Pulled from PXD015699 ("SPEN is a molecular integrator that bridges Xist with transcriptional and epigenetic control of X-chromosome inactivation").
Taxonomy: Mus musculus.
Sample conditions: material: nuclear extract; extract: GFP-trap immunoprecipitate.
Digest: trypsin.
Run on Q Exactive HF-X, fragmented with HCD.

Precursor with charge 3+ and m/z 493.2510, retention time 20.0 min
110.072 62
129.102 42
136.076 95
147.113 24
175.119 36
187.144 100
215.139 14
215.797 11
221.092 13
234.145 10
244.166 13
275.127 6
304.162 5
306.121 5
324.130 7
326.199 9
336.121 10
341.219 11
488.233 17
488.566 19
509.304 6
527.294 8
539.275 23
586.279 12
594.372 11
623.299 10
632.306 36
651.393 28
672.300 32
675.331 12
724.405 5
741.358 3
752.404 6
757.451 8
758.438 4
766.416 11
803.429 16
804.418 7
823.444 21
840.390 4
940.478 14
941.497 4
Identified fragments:
mz,ion
187.14,a2
110.07,imm. H
175.12,y1
632.31,y10^2
539.28,y8^2
940.48,y7
215.14,b2
675.33,b6
623.30,y10-H2O^2
324.13,ADH internal
275.13,HH internal
304.16,y2
Top candidate: TLADHHKEELER
How sure: 0.99
Elemental formula: C62H100N20O22; Intensity explained: 41%; Bonds covered: 6 of 11; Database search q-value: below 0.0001; Protein: Probable JmjC domain-containing histone demethylation protein 2C (Jmjd1c, Q69ZK6); Neutral mass: 1476.731 Da; Order taken from the database: T1-L2, A3-D4, K7-L10
Likely also present: YGDGPRPPK [z=2] - y1 147.11, b2 221.09, y2 244.17, b3 336.12, y3 341.22, y5 594.37, y6 651.39, y7 766.42, y8 823.44